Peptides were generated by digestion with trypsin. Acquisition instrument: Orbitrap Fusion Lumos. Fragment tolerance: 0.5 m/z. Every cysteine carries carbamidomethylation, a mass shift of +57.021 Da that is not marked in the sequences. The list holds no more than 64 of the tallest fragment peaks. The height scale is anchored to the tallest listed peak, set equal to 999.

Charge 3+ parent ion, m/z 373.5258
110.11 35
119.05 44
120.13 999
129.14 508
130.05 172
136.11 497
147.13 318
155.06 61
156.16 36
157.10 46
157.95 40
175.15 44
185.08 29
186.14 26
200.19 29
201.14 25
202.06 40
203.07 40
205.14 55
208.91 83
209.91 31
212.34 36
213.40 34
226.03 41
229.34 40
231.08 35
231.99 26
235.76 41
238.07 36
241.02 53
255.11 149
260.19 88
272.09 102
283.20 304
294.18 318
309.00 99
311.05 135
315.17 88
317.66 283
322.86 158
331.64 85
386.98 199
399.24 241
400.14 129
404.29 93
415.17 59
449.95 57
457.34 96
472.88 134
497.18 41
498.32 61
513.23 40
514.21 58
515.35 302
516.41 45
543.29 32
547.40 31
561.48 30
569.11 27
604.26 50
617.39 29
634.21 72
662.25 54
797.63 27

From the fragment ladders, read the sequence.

The precursor sits at m/z 373.5258 with charge 3+, so the neutral mass is 1117.556 Da.

y ladder as read from the C-terminus, with water plus a proton (19.018) as the base:
y1 147.13: +128.11 = K/Q
y2 294.18: +147.05 = F
y3 457.34: +163.16 = Y
y4 604.26: +146.92 = F
Final y -> MH+: 514.30 = an unresolved gap

The b series goes from the N-terminus, and its starting value is a proton (1.007):
b2 272.09: +271.08 = a gap, perhaps D + R
b3 386.98: +114.89 = D
b4 515.35: +128.37 = K/Q
b5 662.25: +146.90 = F
How far from the last b ion to MH+ minus water? 438.30 = an unresolved gap

What the steps support is [271.08]D(K/Q)FYF(K/Q); they leave the rest open.

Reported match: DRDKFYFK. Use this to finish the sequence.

The gap of 271.08 is DR, calculated 271.128.
Its calculated mass is 1117.556 Da, and the precursor gives 1117.556.

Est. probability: 98%
Matched peaks: 120.13: imm(F); 129.14: y1-H2O+; 136.11: imm(Y); 147.13: y1+; 294.18: y2+; 283.20: y6+++; 515.35: b4+; 386.98: b3+; 322.86: b5-H2O++; 255.11: b2-NH3+; 272.09: b2+; 457.34: y3+; 404.29: b6-H2O++; 331.64: b5++; 662.25: b5+; 604.26: y4+; 516.41: b4+ iso1